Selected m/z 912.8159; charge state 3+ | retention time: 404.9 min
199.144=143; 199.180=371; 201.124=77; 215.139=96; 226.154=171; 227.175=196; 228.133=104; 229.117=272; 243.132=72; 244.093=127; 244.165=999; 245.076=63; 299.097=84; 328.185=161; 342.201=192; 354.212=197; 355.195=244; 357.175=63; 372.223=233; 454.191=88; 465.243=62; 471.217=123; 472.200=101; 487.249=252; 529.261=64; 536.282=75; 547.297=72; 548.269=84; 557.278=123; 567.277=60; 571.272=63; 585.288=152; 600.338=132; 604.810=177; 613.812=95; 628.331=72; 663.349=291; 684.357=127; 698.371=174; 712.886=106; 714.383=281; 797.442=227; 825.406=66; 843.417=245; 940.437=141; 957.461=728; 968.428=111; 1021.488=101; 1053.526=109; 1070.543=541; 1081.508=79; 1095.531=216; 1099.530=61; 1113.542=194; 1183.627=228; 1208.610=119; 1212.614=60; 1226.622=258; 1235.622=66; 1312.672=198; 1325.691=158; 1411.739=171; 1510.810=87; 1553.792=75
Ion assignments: 244.165 = y2 +PK, 372.223 = y3 +Q, 487.249 = y4 +D, 600.338 = y5 +L, 714.383 = y6 +N, 843.417 = y7 +E, 957.461 = y8 +N, 1070.543 = y9 +I, 1183.627 = y10 +L, 1312.672 = y11 +E, 1411.739 = y12 +V, 1510.810 = y13 +V, 227.175 = b2 +II, 342.201 = b3 +D, 585.288 = b6 +EGG, 698.371 = b7 +L, 797.442 = b8 +V, 1113.542 = b11 +NDS, 1226.622 = b12 +I, 1325.691 = b13 +V, 1553.792 = b15 +VE, 226.154 = y2-18, 354.212 = y3-18, 355.195 = y3-17, 825.406 = y7-18, 940.437 = y8-17, 1053.526 = y9-17, 567.277 = b6-18, 1095.531 = b11-18, 1208.610 = b12-18, 199.180 = a2, 199.144 = int. VV, 201.124 = int. SI, 215.139 = int. EL-28, 228.133 = int. IN, 229.117 = int. ID, 243.132 = int. EL, 244.093 = int. NE, 245.076 = int. DE, 328.185 = int. VVE, 357.175 = int. INE, 471.217 = int. INEN, 472.200 = int. ENLD
Proposed peptides: {"IIDEGGLVNDSIVVELINENLDQPK": "99%"}
Mass error: +1.1 ppm
Precursor neutral mass: 2735.426 Da

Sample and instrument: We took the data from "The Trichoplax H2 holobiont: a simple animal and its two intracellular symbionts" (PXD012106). Species sampled: Trichoplax sp. H2. The sample: material: whole animals. Digestion: trypsin. Acquired on Q Exactive with HCD.